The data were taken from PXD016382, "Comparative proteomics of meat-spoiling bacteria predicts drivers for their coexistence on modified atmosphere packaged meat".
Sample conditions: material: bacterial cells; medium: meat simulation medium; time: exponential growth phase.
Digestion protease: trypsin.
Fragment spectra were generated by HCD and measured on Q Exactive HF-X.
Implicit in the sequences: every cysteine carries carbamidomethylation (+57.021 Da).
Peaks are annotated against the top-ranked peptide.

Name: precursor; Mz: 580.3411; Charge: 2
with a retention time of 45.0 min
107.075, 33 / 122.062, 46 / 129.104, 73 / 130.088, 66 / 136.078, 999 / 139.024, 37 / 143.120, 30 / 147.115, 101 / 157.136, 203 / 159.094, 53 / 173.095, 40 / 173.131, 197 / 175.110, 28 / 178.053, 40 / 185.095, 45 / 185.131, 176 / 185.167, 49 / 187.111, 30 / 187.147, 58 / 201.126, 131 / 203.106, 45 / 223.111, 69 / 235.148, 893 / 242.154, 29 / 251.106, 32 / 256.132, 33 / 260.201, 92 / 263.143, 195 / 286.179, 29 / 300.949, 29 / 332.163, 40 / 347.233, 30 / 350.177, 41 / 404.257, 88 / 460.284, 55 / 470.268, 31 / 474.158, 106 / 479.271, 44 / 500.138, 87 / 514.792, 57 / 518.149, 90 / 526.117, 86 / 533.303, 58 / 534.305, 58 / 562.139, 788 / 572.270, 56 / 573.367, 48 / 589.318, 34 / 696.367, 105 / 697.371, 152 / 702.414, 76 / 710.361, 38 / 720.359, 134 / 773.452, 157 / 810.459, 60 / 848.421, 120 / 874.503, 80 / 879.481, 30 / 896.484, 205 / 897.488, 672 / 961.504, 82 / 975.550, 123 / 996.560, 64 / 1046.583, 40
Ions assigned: y1 +K at 147.12, y2 +L at 260.20, y4 +AE at 460.28, y5 +I at 573.37, y6 +E at 702.41, y7 +A at 773.45, y8 +T at 874.50, y9 +T at 975.55, y10 +A at 1046.58, b2 +LA at 185.13, b3 +T at 286.18, y1-H2O at 129.10, y1-NH3 at 130.09, y9-H2O²⁺ at 479.27, y10-H2O²⁺ at 514.79, a2 at 157.14
Proposed peptide: LATTAEIAELK
Match confidence: 0.99
Calculated monoisotopic mass: 1158.6496 Da | Matched intensity: 18% | From protein: Phosphoribosylaminoimidazole-succinocarboxamide synthase (purC, A0A1D2K8F7) | Location: 142-152 | Taxon: Brochothrix thermosphacta | Precursor neutral mass: 1158.668 Da
Likely co-fragmented peptide: YVSLYEGSLK, 2+, precursor 579.81. Ions: b2 at 263.14, y3 at 347.23, b3 at 350.18, y4 at 404.26, y5 at 533.30, y6 at 696.37, y8 at 896.48